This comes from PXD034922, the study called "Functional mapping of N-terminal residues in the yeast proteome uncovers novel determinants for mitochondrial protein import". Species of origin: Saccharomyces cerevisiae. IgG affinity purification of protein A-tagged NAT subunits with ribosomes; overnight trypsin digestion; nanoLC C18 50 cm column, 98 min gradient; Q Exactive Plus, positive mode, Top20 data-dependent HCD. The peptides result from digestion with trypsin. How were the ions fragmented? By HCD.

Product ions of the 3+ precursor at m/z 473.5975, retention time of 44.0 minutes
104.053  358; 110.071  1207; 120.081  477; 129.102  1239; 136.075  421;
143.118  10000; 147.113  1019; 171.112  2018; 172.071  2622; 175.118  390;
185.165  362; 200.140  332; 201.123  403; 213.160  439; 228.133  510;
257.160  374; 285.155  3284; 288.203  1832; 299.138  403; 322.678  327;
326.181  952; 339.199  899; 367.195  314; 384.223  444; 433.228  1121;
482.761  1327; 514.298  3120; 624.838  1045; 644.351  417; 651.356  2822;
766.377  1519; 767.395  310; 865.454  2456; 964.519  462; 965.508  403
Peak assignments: y1 = 175.118, y2 = 288.203, y4 = 514.298, y5 = 651.356, y5²⁺ = 326.181, y6 = 766.377, y7 = 865.454, y7²⁺ = 433.228, y8 = 964.519, y8²⁺ = 482.761, y11²⁺ = 624.838, b2 = 171.112, b3 = 228.133, a2 = 143.118, a3 = 200.140, internal GN = 172.071, internal LV-CO = 185.165, internal LV = 213.160, internal LGN = 285.155, internal GNLV = 384.223, imm(H) = 110.071
Best hit: GLGNLVVDHPELR, 99%
Modified residues: none
Molecular formula: C62H103N19O19
Monoisotopic mass: 1417.7678 Da
Share of listed intensity explained: 84%
Observed mass: 1417.771 Da
Order not shown by the fragments: G1-L2, N4-L5, P10-E11